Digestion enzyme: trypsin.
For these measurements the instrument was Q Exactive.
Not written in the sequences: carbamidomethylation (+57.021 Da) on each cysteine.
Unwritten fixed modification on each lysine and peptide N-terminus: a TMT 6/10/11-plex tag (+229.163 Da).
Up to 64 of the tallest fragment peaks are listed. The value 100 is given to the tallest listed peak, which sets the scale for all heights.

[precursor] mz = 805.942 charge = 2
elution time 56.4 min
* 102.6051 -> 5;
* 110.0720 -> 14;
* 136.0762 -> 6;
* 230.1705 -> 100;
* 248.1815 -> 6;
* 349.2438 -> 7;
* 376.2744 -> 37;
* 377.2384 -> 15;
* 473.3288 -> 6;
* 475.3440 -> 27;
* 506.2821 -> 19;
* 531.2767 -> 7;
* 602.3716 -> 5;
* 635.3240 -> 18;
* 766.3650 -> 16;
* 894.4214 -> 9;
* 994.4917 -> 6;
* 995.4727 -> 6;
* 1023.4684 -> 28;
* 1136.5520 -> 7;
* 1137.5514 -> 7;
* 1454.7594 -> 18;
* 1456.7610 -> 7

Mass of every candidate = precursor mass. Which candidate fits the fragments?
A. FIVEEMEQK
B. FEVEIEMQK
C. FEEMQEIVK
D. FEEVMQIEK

FEEMQEIVK, labeled C. b and y ions matched to peaks: 2 for A, 3 for B, 9 for C and 4 for D.

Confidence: 99%
Peak labels: 230.1705 (tag ion), 349.2438 (a1), 376.2744 (y1), 377.2384 (b1), 475.3440 (y2), 506.2821 (b2), 635.3240 (b3), 766.3650 (b4), 894.4214 (b5), 995.4727 (a6), 1023.4684 (b6), 1136.5520 (b7), 1137.5514 (b7 13C)